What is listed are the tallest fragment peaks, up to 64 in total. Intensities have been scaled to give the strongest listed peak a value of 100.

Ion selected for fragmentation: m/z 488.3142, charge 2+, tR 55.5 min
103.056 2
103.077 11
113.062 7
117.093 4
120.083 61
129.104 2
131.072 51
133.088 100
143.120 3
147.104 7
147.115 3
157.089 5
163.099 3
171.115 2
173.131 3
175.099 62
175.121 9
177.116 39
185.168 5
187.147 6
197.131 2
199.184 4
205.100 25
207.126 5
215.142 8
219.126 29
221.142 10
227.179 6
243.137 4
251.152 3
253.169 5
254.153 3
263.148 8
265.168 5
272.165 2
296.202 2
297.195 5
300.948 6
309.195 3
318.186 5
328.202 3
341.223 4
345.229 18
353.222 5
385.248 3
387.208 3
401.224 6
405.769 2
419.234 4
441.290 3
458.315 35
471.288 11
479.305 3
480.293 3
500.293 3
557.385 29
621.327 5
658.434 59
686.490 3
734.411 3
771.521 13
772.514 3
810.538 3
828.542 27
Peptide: FGLTVIGIR
Probability: 90%
Calculated monoisotopic mass: 974.5913 Da; Error: +23.1 ppm; Explained intensity: 43%; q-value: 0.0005; Protein match: TrkA family potassium uptake protein (CKN69_11330, A0A2R8A1I4); Position in protein: 173-181; Taxon: Carnobacterium divergens
Peak annotations:
103.056 2 unknown
103.077 11 unknown
113.062 7 unknown
117.093 4 unknown
120.083 61 Imm-F
129.104 2 unknown
131.072 51 unknown
133.088 100 unknown
143.120 3 internal GL-CO
147.104 7 unknown
147.115 3 unknown
157.089 5 unknown
163.099 3 unknown
171.115 2 internal GL
173.131 3 unknown
175.099 62 unknown
175.121 9 y1
177.116 39 unknown
185.168 5 unknown
187.147 6 internal LT-CO
197.131 2 internal LT-H2O
199.184 4 unknown
205.100 25 b2
207.126 5 unknown
215.142 8 internal LT
219.126 29 unknown
221.142 10 unknown
227.179 6 unknown
243.137 4 unknown
251.152 3 unknown
253.169 5 unknown
254.153 3 internal GLT-H2O
263.148 8 unknown
265.168 5 unknown
272.165 2 internal GLT
296.202 2 unknown
297.195 5 unknown
300.948 6 unknown
309.195 3 unknown
318.186 5 b3
328.202 3 y3-NH3
341.223 4 unknown
345.229 18 y3
353.222 5 unknown
385.248 3 unknown
387.208 3 unknown
401.224 6 b4-H2O
405.769 2 y8-H2O^2+
419.234 4 b4
441.290 3 y4-NH3
458.315 35 y4
471.288 11 unknown
479.305 3 precursor-H2O^2+
480.293 3 unknown
500.293 3 b5-H2O
557.385 29 y5
621.327 5 unknown
658.434 59 y6
686.490 3 unknown
734.411 3 unknown
771.521 13 y7
772.514 3 unknown
810.538 3 y8-H2O
828.542 27 y8

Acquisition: Sample details: material: bacterial cells; medium: meat simulation medium; time: exponential growth phase. Protein digestion was performed with trypsin. The fragmentation method was HCD, and the measurements were made on Q Exactive HF-X.